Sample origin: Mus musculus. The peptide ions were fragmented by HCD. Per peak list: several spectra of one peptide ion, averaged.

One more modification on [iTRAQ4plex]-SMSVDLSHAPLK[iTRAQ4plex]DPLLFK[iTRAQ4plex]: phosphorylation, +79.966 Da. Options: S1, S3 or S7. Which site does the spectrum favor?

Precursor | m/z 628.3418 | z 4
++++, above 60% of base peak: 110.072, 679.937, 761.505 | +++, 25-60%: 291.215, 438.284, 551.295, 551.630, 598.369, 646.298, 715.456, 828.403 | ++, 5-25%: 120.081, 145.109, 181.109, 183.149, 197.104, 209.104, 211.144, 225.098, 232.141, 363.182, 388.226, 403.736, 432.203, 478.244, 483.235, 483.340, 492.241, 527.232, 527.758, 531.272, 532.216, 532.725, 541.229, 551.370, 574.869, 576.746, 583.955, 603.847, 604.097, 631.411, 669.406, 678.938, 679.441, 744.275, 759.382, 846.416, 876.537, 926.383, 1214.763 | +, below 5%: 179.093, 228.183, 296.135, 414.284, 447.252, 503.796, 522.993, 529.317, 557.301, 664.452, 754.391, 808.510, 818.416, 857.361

Site assignment: S3 ([iTRAQ4plex]-SMS[Phospho]VDLSHAPLK[iTRAQ4plex]DPLLFK[iTRAQ4plex]). Fits S3, not S1: b1 at 232.141 and b2 at 363.182. Ion evidence (b5 at 744.275 and b6 at 857.361) fits S3, not S7.

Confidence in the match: 99%
What each peak is: 110.072 = immonium H | 761.505 = y5 | 679.937 = y9^2 | 598.369 = int(PLK[iTRAQ4plex]D) | 438.284 = y2 | 646.298 = b5-98 | 291.215 = y1 | 715.456 = y10^2 | 492.241 = b8-98^2 | 551.370 = y3 | 527.758 = b9-98^2 | 846.416 = b7-98 | 145.109 = whole tag | 531.272 = b4-98 | 209.104 = int(HA) | 926.383 = b7-18 | 744.275 = b5 | 759.382 = b6-98 | 604.097 = prec-98^4 isotope | 583.955 = b13^3 | 432.203 = b3-98 | 603.847 = prec-98^4 | 541.229 = b8^2 | 574.869 = y7^2 | 211.144 = int(PL) | 183.149 = int(PL-28) | 225.098 = int(SH) | 483.340 = int(PLK[iTRAQ4plex]) | 576.746 = b9^2 | 232.141 = b1 | 631.411 = y8^2 | 388.226 = int(K[iTRAQ4plex]D) | 181.109 = int(HA-28) | 120.081 = immonium F | 876.537 = y6 | 197.104 = int(SH-28) | 363.182 = b2 | 664.452 = y4 | 296.135 = int(SHA) | 522.993 = y11^3 | 808.510 = int(PLK[iTRAQ4plex]DPL) | 857.361 = b6